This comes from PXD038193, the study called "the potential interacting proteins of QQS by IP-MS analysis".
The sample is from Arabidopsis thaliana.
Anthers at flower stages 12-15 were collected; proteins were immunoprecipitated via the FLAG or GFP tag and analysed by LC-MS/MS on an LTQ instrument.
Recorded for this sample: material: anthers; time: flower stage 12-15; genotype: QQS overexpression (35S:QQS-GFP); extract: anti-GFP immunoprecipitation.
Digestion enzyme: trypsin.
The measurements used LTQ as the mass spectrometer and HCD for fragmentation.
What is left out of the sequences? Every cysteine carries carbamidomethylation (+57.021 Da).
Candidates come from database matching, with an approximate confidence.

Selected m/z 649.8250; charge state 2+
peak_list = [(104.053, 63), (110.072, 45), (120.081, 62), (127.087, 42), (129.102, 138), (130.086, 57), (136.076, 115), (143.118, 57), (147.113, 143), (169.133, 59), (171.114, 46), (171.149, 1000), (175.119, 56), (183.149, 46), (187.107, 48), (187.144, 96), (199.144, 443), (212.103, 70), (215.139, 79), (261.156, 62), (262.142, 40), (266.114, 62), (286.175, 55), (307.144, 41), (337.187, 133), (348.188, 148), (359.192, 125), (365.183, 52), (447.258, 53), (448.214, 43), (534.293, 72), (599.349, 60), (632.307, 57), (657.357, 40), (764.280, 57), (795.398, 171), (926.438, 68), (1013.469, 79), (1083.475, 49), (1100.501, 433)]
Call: VVSSMFNSVSNK - near certain
Calculated mass: 1297.6336 Da | Precursor error: +1.4 ppm | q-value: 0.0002 | Measured neutral mass: 1297.635 Da | Order taken from the database: F6-N7
Identified fragments: 147.11 y1 +K | 261.16 y2 +N | 348.19 y3 +S | 447.26 y4 +V | 534.29 y5 +S | 795.40 y7 +FN | 926.44 y8 +M | 1013.47 y9 +S | 1100.50 y10 +S | 199.14 b2 +VV | 286.18 b3 +S | 129.10 y1-H2O | 130.09 y1-NH3 | 1083.48 y10-NH3 | 171.15 a2 | 187.11 internal-VS | 104.05 immonium M | 120.08 immonium F